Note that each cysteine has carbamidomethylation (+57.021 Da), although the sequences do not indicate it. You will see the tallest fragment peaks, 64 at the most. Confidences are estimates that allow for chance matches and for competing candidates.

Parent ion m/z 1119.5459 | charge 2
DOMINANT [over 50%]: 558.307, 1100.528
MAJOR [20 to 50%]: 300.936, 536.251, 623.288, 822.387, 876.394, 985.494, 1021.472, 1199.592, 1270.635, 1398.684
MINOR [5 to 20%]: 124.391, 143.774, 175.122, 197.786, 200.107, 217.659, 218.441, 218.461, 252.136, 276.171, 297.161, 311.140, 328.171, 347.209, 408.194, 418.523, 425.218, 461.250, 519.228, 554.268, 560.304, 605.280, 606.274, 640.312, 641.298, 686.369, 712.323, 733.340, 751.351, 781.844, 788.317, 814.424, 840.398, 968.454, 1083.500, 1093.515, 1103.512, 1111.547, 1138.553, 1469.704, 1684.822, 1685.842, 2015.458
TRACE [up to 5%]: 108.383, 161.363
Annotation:
| m/z | ion |
|---|---|
| 175.122 | y1 |
| 200.107 | internal AQ |
| 276.171 | y2 |
| 297.161 | internal PAQ |
| 347.209 | y3 |
| 408.194 | b4-H2O |
| 425.218 | internal PAQQ |
| 461.250 | y4 |
| 536.251 | b5-H2O |
| 554.268 | b5 |
| 558.307 | y5 |
| 623.288 | b6-H2O |
| 640.312 | internal PAQQSQ |
| 641.298 | b6 |
| 686.369 | y6 |
| 751.351 | b7-H2O |
| 814.424 | y7 |
| 822.387 | b8-H2O |
| 840.398 | b8 |
| 968.454 | b9 |
| 985.494 | y9 |
| 1021.472 | b10-H2O |
| 1083.500 | y10-NH3 |
| 1100.528 | y10 |
| 1138.553 | b11 |
| 1199.592 | y11 |
| 1270.635 | y12 |
| 1398.684 | y13 |
| 1469.704 | y14 |
| 1684.822 | y16 |
Interpretation: EPAQQSQAQAVN[Deamidated]GNQQPNATR (98%)
Modified residues: deamidation on N12; Chemical formula: C89H144N32O36; Theoretical neutral mass: 2237.0421 Da; Error: +15.7 ppm; Matched intensity: 74%; Bond coverage: 15 of 20; Order not shown by the fragments: E1-Q5, G13-N14

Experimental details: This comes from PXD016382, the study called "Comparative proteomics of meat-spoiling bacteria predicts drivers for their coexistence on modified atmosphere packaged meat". The sample: material: bacterial cells; medium: meat simulation medium; time: exponential growth phase. The sample was digested using trypsin. The instrument in this experiment was Q Exactive HF-X; ions were fragmented by HCD.